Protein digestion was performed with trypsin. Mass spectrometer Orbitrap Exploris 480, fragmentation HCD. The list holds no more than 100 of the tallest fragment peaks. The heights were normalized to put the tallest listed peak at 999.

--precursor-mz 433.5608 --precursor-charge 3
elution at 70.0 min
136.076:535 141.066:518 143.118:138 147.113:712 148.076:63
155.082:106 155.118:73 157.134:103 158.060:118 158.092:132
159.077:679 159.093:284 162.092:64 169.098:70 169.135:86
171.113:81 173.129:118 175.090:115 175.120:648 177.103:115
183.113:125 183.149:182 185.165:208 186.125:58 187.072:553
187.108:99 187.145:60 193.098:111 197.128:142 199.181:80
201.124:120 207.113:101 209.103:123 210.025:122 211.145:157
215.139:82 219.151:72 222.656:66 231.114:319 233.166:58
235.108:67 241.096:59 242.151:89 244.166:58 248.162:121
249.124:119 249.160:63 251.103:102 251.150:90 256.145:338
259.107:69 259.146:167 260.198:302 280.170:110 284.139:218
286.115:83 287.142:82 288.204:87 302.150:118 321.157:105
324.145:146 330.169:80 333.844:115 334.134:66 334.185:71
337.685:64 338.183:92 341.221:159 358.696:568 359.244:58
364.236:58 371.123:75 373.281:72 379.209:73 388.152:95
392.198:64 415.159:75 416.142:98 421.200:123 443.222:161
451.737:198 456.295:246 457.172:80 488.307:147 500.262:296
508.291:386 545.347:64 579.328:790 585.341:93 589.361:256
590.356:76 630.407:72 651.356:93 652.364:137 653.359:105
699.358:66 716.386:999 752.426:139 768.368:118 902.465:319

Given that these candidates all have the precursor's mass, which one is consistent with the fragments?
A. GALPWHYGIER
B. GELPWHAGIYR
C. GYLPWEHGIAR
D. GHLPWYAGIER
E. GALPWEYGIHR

Candidate B: GELPWHAGIYR. Matched b and y fragment ions: 2 for A, 10 for B, 2 for C, 1 for D and 2 for E.

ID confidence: 99%
Ions assigned:
- y1, 175.120
- y2, 338.183
- y4, 508.291
- y5, 579.328
- y6, 716.386
- y6^2+, 358.696
- y7, 902.465
- y7^2+, 451.737
- y8^2+, 500.262
- y8^3+, 333.844
- b2, 187.072
- y1-NH3, 158.092
- y2-NH3, 321.157
- y6-NH3, 699.358
- y7-NH3^2+, 443.222
- a2, 159.077
- int(AGI), 242.151
- int(HAGI), 379.209
- int(PWH), 421.200
- Imm-Y, 136.076
- Imm-W, 159.093